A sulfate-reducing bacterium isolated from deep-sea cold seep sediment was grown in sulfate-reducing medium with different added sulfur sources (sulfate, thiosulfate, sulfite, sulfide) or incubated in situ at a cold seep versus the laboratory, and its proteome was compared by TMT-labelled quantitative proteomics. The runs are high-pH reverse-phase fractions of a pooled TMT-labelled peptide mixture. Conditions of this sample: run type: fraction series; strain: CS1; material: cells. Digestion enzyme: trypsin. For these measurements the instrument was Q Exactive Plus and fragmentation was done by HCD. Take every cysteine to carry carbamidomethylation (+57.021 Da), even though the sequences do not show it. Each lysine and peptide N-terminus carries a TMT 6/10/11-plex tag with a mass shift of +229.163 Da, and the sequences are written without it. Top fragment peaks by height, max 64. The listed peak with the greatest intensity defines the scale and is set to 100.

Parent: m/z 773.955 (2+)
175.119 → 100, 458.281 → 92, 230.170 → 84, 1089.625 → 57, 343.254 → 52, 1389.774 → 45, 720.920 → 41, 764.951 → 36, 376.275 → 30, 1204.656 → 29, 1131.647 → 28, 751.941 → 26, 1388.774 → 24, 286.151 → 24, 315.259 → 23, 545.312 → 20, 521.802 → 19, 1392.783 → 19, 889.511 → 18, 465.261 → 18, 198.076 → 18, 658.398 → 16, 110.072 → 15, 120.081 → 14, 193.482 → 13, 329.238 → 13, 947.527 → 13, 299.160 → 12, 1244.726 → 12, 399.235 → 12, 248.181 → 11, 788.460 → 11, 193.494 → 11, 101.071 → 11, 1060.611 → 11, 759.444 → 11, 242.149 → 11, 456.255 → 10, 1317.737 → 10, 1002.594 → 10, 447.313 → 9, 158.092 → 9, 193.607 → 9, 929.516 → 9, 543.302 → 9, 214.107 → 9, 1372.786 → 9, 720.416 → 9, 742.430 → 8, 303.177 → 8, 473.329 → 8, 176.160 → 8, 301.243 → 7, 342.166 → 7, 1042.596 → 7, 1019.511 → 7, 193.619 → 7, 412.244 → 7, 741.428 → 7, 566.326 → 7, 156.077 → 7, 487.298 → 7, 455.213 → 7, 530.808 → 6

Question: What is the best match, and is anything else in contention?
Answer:
1) LDSLTSTLALQR - confident, 99%

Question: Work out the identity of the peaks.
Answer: y1 = 175.12, y2 = 303.18, y4 = 487.30, y7 = 788.46, y8 = 889.51, y9 = 1002.59, y10 = 1089.63, y11 = 1204.66, b1 = 343.25, b2 = 458.28, b3 = 545.31, b4 = 658.40, b5 = 759.44, b7 = 947.53, b8 = 1060.61, b9 = 1131.65, b10 = 1244.73, b11 = 1372.79, y1-NH3 = 158.09, y2-NH3 = 286.15, y3-NH3 = 399.24, b5-H2O = 741.43, b7-H2O = 929.52, b8-H2O = 1042.60, a1 = 315.26, prec-H2O++ = 764.95, int LQ = 242.15, immonium Q = 101.07, whole tag = 230.17

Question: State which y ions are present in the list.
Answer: y1, y2, y4, y7, y8, y9, y10 and y11.

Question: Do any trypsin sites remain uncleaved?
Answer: Zero missed sites.